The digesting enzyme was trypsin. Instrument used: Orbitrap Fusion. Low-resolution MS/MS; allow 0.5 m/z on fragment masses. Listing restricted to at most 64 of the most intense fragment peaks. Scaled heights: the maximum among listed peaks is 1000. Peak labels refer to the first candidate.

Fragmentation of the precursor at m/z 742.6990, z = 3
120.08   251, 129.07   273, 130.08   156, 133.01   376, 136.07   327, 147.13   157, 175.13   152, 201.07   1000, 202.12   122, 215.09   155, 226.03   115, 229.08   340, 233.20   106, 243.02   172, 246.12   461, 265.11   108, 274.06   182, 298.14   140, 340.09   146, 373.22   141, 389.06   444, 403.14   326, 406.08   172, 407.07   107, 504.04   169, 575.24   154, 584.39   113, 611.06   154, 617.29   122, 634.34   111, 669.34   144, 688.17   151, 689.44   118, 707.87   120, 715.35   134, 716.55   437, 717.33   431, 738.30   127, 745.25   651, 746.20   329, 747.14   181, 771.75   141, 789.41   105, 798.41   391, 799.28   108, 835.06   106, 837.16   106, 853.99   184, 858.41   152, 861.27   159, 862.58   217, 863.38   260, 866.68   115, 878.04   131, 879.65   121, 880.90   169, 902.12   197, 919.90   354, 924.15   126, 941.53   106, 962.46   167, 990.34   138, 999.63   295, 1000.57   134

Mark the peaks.
147.13 -> y1 | 246.12 -> y2 | 406.08 -> y3 | 745.25 -> y6 | 373.22 -> y6²⁺ | 858.41 -> y7 | 611.06 -> y10²⁺ | 716.55 -> y12²⁺ | 798.41 -> y13²⁺ | 919.90 -> y15²⁺ | 999.63 -> y16²⁺ | 229.08 -> b2 | 389.06 -> b3 | 129.07 -> y1-H2O | 201.07 -> a2 | 863.38 -> y14²⁺ or a7 | 120.08 -> F immonium | 136.07 -> Y immonium | 746.20 -> y6 M+1

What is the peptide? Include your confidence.
DIC(cam)LEYPDFSKIPEIC(cam)VK
Confidence in the match: confident, 99%

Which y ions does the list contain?
y1, y2, y3, y6, y7, y10, y12, y13, y15 and y16.

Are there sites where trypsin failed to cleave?
Yes; the enzyme missed 1, after K11.

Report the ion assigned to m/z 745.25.
Peak at m/z 745.25, assigned y6: the last 6 residues (PEICVK), charge 1+.

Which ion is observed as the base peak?
Peak at m/z 201.07, assigned a2: the first 2 residues (DI), charge 1+, minus CO.